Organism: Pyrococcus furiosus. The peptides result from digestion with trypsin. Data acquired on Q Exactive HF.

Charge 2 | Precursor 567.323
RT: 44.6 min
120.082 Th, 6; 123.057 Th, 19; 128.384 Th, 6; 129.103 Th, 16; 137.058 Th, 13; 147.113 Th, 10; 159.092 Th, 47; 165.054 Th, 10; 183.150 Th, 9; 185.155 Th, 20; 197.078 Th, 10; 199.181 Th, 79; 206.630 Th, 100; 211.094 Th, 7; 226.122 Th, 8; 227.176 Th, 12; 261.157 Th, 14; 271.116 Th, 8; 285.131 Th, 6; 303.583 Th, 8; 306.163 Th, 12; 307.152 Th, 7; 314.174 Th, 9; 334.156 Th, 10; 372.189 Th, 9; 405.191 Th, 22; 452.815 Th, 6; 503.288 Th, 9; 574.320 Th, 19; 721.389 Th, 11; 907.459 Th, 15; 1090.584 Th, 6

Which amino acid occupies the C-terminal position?
Lysine, symbol K.

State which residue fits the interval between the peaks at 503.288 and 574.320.
A gap of 71.032 fits alanine (A), residue mass 71.037.

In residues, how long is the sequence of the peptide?
Its length is 9 residues.

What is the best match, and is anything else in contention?
* IIWFALENK 0.99

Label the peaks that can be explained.
120.08 is F immonium; 129.10 is y1-H2O; 147.11 is y1; 159.09 is W immonium; 199.18 is a2; 227.18 is b2; 261.16 is y2; 306.16 is int WF-CO; 314.17 is int ALE; 334.16 is int WF; 372.19 is y3-H2O; 405.19 is int WFA; 503.29 is y4; 574.32 is y5; 721.39 is y6

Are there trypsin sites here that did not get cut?
Missed cleavages: none.

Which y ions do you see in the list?
y1, y2, y4, y5 and y6.